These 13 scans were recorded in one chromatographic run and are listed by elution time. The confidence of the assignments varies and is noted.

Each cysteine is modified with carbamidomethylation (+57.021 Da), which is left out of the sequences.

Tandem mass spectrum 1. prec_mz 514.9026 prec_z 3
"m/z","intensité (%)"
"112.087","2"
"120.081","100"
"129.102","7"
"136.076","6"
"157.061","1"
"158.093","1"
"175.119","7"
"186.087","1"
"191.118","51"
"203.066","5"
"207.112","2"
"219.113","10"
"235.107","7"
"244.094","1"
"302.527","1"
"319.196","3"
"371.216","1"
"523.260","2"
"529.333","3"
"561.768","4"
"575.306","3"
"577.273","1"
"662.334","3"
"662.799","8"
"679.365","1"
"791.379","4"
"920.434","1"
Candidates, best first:
1. AFSDANEESGFGRR: probable
Molecular formula: C64H95N21O24; Neutral mass: 1541.686 Da
Interpreted peaks:
m/z 120.081: immonium F
m/z 191.118: a2+
m/z 219.113: b2+
m/z 662.799: y12++
m/z 175.119: y1+
m/z 235.107: FS internal
m/z 203.066: SD internal
m/z 791.379: y7-NH3+
m/z 561.768: y10++
m/z 662.334: y6-NH3+
m/z 575.306: y5-NH3+
m/z 207.112: FS-CO internal
m/z 112.087: immonium R-NH3
m/z 158.093: y1-NH3+
m/z 244.094: NE internal
m/z 186.087: AN internal
m/z 371.216: y3-NH3+
m/z 679.365: y6+

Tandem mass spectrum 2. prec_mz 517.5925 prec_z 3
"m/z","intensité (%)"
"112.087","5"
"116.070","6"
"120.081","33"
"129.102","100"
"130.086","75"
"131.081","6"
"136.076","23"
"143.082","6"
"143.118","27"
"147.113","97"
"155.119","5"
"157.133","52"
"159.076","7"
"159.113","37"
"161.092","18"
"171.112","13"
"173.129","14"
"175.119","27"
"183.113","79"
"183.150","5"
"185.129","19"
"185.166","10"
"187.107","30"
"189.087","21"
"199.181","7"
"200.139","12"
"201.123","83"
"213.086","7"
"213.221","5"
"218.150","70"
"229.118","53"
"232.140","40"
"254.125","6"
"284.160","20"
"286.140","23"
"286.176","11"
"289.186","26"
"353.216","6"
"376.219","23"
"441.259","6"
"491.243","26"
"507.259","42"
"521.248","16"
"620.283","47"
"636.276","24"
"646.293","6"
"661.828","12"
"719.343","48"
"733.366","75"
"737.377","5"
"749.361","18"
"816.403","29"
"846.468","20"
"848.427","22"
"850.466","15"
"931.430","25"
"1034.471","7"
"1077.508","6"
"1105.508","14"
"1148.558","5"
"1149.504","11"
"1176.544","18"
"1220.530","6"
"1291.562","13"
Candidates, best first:
1. LDGINRYPDMSAAK: secure
Molecular formula: C66H107N19O22S; Neutral mass: 1549.756 Da
Interpreted peaks:
m/z 129.102: y1-H2O+
m/z 147.113: y1+
m/z 201.123: a2+
m/z 130.086: y1-NH3+
m/z 218.150: y2+
m/z 229.118: b2+
m/z 719.343: y7+
m/z 507.259: y5+
m/z 289.186: y3+
m/z 376.219: y4+
m/z 286.140: b3+
m/z 136.076: immonium Y
m/z 661.828: y12++
m/z 200.139: y2-H2O+
m/z 441.259: GINR internal
m/z 112.087: immonium R-NH3

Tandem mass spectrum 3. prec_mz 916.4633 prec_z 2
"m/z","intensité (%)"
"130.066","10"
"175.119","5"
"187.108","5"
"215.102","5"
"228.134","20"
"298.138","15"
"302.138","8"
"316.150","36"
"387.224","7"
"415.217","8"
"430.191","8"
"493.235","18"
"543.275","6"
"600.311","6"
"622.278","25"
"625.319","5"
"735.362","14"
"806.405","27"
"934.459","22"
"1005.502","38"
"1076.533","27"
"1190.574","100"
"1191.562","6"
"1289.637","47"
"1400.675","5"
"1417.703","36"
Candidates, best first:
1. ISDVQVNAAQAIESSGSR: secure
Molecular formula: C74H126N24O30; Neutral mass: 1830.912 Da
Interpreted peaks:
m/z 1190.574: y12+
m/z 1289.637: y13+
m/z 1005.502: y10+
m/z 1417.703: y14+
m/z 316.150: b3+
m/z 806.405: y8+
m/z 1076.533: y11+
m/z 622.278: y6+
m/z 934.459: y9+
m/z 228.134: VQ internal
m/z 493.235: y5+
m/z 298.138: b3-H2O+
m/z 735.362: y7+
m/z 430.191: SDVQ internal
m/z 415.217: b4+
m/z 387.224: a4+
m/z 543.275: b5+
m/z 1400.675: y14-NH3+
m/z 187.108: DV-CO internal
m/z 625.319: b6-NH3+
m/z 175.119: y1+
m/z 215.102: DV internal

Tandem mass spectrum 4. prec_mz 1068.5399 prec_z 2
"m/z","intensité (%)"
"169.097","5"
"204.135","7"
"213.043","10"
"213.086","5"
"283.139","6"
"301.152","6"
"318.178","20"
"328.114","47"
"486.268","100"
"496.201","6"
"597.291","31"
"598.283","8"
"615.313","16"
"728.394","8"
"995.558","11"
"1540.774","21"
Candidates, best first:
1. VGLPDDPATQM(ox)GPIIEPANGK: probable
Molecular formula: C92H150N24O32S; Neutral mass: 2135.065 Da
Interpreted peaks:
m/z 486.268: y5+
m/z 328.114: PDD internal
m/z 597.291: b6+
m/z 318.178: y3+
m/z 615.313: y6+
m/z 995.558: y10+
m/z 728.394: y7+
m/z 598.283: y6-NH3+
m/z 204.135: y2+
m/z 283.139: PAN internal
m/z 301.152: y3-NH3+
m/z 213.086: PD internal
m/z 169.097: PA internal

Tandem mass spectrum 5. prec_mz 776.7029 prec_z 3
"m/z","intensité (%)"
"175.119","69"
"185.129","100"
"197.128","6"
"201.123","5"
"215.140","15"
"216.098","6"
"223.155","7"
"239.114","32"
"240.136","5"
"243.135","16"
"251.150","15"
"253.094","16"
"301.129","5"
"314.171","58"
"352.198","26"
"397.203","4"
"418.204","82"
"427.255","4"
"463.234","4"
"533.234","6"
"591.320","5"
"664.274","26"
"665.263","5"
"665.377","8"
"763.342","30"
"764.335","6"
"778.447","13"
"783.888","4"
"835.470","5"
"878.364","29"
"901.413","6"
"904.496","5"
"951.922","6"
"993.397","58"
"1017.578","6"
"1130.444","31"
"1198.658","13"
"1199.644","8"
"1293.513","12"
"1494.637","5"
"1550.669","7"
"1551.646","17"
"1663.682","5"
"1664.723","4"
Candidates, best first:
1. ALEITHLGSLYHDDVMDGADR: secure
Molecular formula: C99H154N28O35S; Neutral mass: 2327.087 Da
Interpreted peaks:
m/z 185.129: b2+
m/z 418.204: y4+
m/z 175.119: y1+
m/z 993.397: y9+
m/z 314.171: b3+
m/z 239.114: TH internal
m/z 1130.444: y10+
m/z 763.342: y7+
m/z 878.364: y8+
m/z 664.274: y6+
m/z 352.198: ITH internal
m/z 253.094: HD internal
m/z 243.135: LE internal
m/z 215.140: IT internal
m/z 251.150: HL internal
m/z 1198.658: b11+
m/z 778.447: b7+
m/z 1293.513: y11+
m/z 1550.669: y14+
m/z 223.155: HL-CO internal
m/z 533.234: y5+
m/z 197.128: IT-H2O internal
m/z 1017.578: b10-H2O+
m/z 201.123: SL internal
m/z 904.496: b9-H2O+
m/z 835.470: b8+
m/z 301.129: YH internal
m/z 427.255: b4+

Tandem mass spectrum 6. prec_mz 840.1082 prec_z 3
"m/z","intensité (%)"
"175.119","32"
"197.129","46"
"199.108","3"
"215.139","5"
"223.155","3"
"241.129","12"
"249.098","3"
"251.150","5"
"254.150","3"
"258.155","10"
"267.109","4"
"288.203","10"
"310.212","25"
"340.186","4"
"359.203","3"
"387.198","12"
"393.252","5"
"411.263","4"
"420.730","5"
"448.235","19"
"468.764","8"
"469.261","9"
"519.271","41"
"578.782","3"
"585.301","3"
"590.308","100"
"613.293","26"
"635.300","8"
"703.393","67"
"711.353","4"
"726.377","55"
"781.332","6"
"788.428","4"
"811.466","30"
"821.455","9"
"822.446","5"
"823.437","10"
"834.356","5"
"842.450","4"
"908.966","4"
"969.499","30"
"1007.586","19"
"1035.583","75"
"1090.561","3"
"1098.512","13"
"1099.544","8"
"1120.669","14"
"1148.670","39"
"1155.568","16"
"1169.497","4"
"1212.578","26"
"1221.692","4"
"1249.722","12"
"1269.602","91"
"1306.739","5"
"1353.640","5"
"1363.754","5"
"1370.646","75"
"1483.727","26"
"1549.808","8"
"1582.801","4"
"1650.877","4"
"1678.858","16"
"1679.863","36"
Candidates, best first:
1. TREPELLPVLTGGGEEHLAACIR: secure
Molecular formula: C108H180N32O35S; Neutral mass: 2517.303 Da
Interpreted peaks:
m/z 590.308: y5+
m/z 1269.602: y12+
m/z 1370.646: y13+
m/z 1035.583: b9+
m/z 703.393: y6+
m/z 726.377: b6+
m/z 197.129: PV internal
m/z 519.271: y4+
m/z 1148.670: b10+
m/z 1679.863: y16+
m/z 175.119: y1+
m/z 969.499: y8+
m/z 613.293: b5+
m/z 1212.578: y11+
m/z 1483.727: y14+
m/z 310.212: LPV internal
m/z 1007.586: a9+
m/z 448.235: y3+
m/z 1678.858: b16+
m/z 1155.568: y10+
m/z 1120.669: a10+
m/z 387.198: b3+
m/z 1249.722: b11+
m/z 241.129: b2-NH3+
m/z 258.155: b2+
m/z 288.203: y2+
m/z 821.455: b7-H2O+
m/z 469.261: b8++ M+1
m/z 1549.808: b15+
m/z 635.300: y12++
m/z 468.764: b8++
m/z 1363.754: b13+
m/z 251.150: HL internal
m/z 215.139: LT internal
m/z 1306.739: b12+
m/z 822.446: b7-NH3+
m/z 420.730: y7++
m/z 1650.877: a16+
m/z 411.263: PVLT internal
m/z 1582.801: y15+
m/z 267.109: EH internal
m/z 340.186: PEL internal
m/z 249.098: EH-H2O internal
m/z 359.203: a3+
m/z 585.301: a5+
m/z 223.155: HL-CO internal

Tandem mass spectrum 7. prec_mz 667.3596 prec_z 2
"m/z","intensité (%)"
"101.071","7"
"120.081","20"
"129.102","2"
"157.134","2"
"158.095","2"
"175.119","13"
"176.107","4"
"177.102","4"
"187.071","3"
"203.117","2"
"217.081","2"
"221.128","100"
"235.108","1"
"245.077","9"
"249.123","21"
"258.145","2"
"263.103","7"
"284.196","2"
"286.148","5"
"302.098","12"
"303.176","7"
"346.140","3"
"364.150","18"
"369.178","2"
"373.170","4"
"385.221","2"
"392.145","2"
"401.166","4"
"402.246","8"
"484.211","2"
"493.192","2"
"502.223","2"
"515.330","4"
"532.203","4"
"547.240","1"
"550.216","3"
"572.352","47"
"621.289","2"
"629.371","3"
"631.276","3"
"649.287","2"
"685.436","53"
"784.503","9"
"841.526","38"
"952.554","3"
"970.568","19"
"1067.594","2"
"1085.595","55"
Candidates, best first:
1. TFDEGVIGLVQR: secure
Molecular formula: C59H96N16O19; Protein match: DtxR family transcriptional regulator (F6W70_04060, A0A4Y4B1N6); Neutral mass: 1332.705 Da
Interpreted peaks:
m/z 221.128: a2+
m/z 1085.595: y10+
m/z 685.436: y6+
m/z 572.352: y5+
m/z 841.526: y8+
m/z 249.123: b2+
m/z 120.081: immonium F
m/z 970.568: y9+
m/z 364.150: b3+
m/z 175.119: y1+
m/z 302.098: DEG internal
m/z 784.503: y7+
m/z 245.077: DE internal
m/z 402.246: y3+
m/z 263.103: FD internal
m/z 101.071: immonium Q
m/z 303.176: y2+
m/z 286.148: y2-NH3+
m/z 401.166: DEGV internal
m/z 515.330: y4+
m/z 532.203: b5-H2O+
m/z 346.140: b3-H2O+
m/z 550.216: b5+
m/z 952.554: y9-H2O+
m/z 631.276: b6-H2O+
m/z 187.071: EG internal
m/z 649.287: b6+
m/z 385.221: y3-NH3+
m/z 1067.594: y10-H2O+
m/z 392.145: FDE internal
m/z 621.289: a6+
m/z 493.192: b4+
m/z 158.095: y1-NH3+
m/z 284.196: IGL internal
m/z 217.081: DE-CO internal
m/z 235.108: FD-CO internal

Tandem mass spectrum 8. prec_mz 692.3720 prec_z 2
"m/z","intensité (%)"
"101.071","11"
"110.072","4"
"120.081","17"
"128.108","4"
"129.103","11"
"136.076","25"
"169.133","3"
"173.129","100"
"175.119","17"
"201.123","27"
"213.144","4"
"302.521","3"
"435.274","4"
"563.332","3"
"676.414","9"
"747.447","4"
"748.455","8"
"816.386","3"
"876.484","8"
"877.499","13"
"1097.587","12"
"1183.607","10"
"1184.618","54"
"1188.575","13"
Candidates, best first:
1. TVSGYEALQFIR: probable
Molecular formula: C63H98N16O19; Neutral mass: 1382.729 Da
Interpreted peaks:
m/z 173.129: a2+
m/z 201.123: b2+
m/z 136.076: immonium Y
m/z 120.081: immonium F
m/z 175.119: y1+
m/z 101.071: immonium Q
m/z 1183.607: y10+
m/z 676.414: y5+
m/z 876.484: y7+
m/z 747.447: y6+
m/z 435.274: y3+
m/z 563.332: y4+

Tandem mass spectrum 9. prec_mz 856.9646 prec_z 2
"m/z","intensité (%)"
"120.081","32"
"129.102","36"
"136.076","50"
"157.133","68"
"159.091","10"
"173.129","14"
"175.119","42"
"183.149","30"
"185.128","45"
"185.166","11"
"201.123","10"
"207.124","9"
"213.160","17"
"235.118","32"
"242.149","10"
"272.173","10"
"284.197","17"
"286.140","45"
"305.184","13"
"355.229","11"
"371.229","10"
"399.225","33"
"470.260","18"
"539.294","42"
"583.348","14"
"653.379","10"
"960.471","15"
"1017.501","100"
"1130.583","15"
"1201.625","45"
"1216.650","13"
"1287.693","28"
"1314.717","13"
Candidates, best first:
1. IDGIIAIGGEGTLAAADR: uncertain
2. LDGILAIGGEGTLAAADR: outside chance
3. IDGILAIGGEGTLAAADR: outside chance
Mass alone cannot separate the I and L versions.
Neutral mass: 1711.915 Da
Interpreted peaks (top candidate):
m/z 1017.501: y11+
m/z 1201.625: y13+
m/z 286.140: b3+
m/z 175.119: y1+
m/z 399.225: b4+
m/z 284.197: GII internal
m/z 960.471: y10+
m/z 1130.583: y12+
m/z 583.348: b6+
m/z 1314.717: y14+
m/z 242.149: AIG internal
m/z 201.123: a2+
m/z 371.229: a4+

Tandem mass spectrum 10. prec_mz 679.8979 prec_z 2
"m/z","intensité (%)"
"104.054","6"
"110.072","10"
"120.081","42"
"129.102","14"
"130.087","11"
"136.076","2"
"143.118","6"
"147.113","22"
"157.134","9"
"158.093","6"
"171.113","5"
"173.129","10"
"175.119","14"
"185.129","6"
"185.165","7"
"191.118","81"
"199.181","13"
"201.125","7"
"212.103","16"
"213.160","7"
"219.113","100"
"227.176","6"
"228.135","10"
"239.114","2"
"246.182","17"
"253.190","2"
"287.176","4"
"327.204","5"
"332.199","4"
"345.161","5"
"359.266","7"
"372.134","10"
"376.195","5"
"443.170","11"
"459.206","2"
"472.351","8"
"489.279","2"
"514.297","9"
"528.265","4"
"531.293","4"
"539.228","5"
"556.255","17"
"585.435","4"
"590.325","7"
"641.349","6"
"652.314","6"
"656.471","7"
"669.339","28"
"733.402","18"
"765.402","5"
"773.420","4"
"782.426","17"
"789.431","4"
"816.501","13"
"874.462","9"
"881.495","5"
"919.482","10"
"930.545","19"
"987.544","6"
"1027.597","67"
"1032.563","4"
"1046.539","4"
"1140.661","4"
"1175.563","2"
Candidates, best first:
1. AFLPNCALLIVK: secure
Molecular formula: C64H107N15O15S; Neutral mass: 1357.781 Da
Interpreted peaks:
m/z 219.113: b2+
m/z 191.118: a2+
m/z 1027.597: y9+
m/z 120.081: immonium F
m/z 669.339: PNCALL internal
m/z 147.113: y1+
m/z 930.545: y8+
m/z 246.182: y2+
m/z 556.255: PNCAL internal
m/z 212.103: PN internal
m/z 129.102: y1-H2O+
m/z 816.501: y7+
m/z 199.181: LL-CO internal
m/z 443.170: PNCA internal
m/z 130.087: y1-NH3+
m/z 372.134: PNC internal
m/z 514.297: y9++
m/z 157.134: AL-CO internal
m/z 472.351: y4+
m/z 359.266: y3+
m/z 185.165: IV-CO internal
m/z 656.471: y6+
m/z 213.160: IV internal
m/z 227.176: LL internal
m/z 185.129: AL internal
m/z 345.161: CAL internal
m/z 332.199: b3+
m/z 585.435: y5+

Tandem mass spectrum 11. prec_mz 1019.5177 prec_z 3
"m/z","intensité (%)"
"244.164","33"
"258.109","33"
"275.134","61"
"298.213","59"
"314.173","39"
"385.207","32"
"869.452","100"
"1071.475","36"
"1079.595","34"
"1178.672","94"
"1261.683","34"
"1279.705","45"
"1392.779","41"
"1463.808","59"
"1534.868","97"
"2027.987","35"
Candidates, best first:
1. AILAEYAHPLVTLAATM(ox)DEGADKAAELANA: probable
Molecular formula: C133H214N34O46S; Protein match: Succinate--CoA ligase [ADP-forming] subunit beta (sucC, A0AAD3X1V0); Neutral mass: 3055.531 Da
Interpreted peaks:
m/z 869.452: b8+
m/z 1534.868: b15+
m/z 1178.672: b11+
m/z 275.134: y3+
m/z 298.213: b3+
m/z 1463.808: b14+
m/z 1279.705: b12+
m/z 1392.779: b13+
m/z 314.173: LAE internal
m/z 1079.595: b10+
m/z 1261.683: b12-H2O+
m/z 258.109: y3-NH3+
m/z 385.207: y8-H2O++

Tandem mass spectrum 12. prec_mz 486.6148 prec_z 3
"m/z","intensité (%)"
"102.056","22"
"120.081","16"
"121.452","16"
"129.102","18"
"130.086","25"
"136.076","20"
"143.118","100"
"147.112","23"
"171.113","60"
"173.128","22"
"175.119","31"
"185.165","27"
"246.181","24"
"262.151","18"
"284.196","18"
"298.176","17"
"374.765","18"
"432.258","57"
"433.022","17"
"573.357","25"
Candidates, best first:
1. AVISDIDAVLVDVK via the M+1 peak: probable
Molecular formula: C65H113N15O22; Neutral mass: 1456.823 Da (M+1 peak)
Interpreted peaks:
m/z 143.118: a2+
m/z 171.113: b2+
m/z 130.086: y1-NH3+
m/z 573.357: y5+
m/z 246.181: y2+
m/z 147.112: y1+
m/z 284.196: b3+
m/z 129.102: y1-H2O+

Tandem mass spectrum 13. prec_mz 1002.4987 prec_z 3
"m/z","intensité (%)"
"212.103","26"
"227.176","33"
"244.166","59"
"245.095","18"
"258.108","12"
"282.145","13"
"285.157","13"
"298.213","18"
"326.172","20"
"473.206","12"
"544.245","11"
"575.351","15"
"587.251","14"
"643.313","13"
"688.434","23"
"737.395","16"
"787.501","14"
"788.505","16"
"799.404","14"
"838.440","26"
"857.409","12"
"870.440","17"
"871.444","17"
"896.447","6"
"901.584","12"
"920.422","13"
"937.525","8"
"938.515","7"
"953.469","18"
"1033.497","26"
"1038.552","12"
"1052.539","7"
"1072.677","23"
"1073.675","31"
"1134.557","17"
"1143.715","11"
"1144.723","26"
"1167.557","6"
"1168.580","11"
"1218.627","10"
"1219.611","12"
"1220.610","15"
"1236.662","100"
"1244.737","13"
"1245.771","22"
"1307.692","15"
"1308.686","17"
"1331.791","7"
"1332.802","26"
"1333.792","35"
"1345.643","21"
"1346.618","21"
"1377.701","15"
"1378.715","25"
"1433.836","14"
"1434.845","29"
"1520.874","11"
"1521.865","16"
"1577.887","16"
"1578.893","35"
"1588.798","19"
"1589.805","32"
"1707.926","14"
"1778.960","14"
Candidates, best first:
1. GVQPM(ox)LDAVVDYLPNPLDVGSIEAHDPK: probable
Molecular formula: C133H209N33O44S; Protein match: Elongation factor G (fusA, A0A4Y4B0X9); Neutral mass: 3004.474 Da
Interpreted peaks:
m/z 244.166: y2+
m/z 1589.805: y15+ M+1
m/z 1588.798: y15+
m/z 953.469: y9+
m/z 1377.701: y13+
m/z 285.157: b3+
m/z 1052.539: y10+
m/z 1167.557: y11+
m/z 896.447: y8+
Likely interfering peptide: LLAEGSTSTAATLVITSLVR, 2+, precursor 1002.07. Ions: b2+ 227.176, b3+ 298.213, y5+ 575.351, y6+ 688.434, y7+ 787.501, y10+ 1072.677, y11+ 1143.715, y13+ 1331.791

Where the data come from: The sample was prepared from Microbacterium sp. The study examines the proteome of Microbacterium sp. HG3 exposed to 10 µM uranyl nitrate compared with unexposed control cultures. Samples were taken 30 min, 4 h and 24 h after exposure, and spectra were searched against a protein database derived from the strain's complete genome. Conditions of this sample: strain: HG3. Proteins were cut into peptides with trypsin. Tandem mass spectra were obtained on Q Exactive HF.